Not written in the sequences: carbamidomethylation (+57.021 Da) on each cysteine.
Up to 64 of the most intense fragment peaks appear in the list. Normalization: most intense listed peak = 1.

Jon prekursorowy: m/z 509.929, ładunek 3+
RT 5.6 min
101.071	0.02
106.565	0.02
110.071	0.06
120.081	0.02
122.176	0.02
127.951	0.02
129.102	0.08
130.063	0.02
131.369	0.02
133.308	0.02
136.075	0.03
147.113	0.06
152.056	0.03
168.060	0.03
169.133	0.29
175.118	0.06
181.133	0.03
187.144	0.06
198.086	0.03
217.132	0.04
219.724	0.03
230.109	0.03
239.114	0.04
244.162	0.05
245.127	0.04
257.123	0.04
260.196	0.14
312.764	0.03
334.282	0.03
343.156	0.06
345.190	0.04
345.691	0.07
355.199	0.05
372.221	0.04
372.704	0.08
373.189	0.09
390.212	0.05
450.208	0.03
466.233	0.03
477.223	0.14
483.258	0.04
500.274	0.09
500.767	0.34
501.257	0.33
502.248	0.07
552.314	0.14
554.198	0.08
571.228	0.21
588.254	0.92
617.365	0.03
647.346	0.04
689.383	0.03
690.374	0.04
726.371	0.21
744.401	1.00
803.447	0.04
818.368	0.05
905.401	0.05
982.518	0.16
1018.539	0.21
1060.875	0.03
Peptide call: KCNGQPVPFQQPK
Conf.: near certain
Modifications: only the fixed ones
Chemical formula: C67H106N20O19S
Monoisotopic mass: 1526.7664 Da
Backbone bonds with an ion: 8 of 12
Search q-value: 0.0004
Order not fixed by the main ion series: K1-Q5
Assigned peaks: immonium Q = 101.071, immonium F = 120.081, y1-H2O = 129.102, y1 = 147.113, int PF-CO = 217.132, y2 = 244.162, int PF = 245.127, int QQ = 257.123, b6++ = 343.156, y3-NH3 = 355.199, y3 = 372.221, y6++ = 372.704, y4-NH3 = 483.258, y4 = 500.274, b5-NH3 = 571.228, b5 = 588.254, y5 = 647.346, y6 = 744.401

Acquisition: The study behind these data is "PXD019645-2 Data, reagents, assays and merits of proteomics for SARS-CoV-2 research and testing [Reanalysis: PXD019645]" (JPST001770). Cleaved with trypsin. MS/MS acquired on Orbitrap Fusion Lumos.